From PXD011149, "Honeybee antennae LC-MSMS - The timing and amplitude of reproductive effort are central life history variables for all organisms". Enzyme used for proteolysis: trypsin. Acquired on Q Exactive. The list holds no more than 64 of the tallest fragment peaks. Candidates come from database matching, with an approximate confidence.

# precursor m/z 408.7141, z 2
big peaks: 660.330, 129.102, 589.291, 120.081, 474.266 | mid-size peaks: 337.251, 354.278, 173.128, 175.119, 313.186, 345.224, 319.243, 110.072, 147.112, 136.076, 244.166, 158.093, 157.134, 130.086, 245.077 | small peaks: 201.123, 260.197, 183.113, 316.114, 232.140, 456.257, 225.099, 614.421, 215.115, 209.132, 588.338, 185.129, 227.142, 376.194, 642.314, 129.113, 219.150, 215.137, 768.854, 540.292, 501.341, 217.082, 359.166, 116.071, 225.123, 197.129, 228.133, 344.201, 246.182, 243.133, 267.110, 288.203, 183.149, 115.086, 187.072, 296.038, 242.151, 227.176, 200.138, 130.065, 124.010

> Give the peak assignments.
129.113 → immonium R
158.093 → y1-17
175.119 → y1
200.138 → a2
215.115 → y2-17
228.133 → b2
232.140 → y2
345.224 → y3
456.257 → y4-18
474.266 → y4
589.291 → y5
642.314 → b6

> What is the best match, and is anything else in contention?
NIDEIGR
Confidence in the match: 0.98

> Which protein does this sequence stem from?
Coiled-coil domain-containing protein 112 (LOC102654592, A0A7M7MLC8), residues 275 to 281.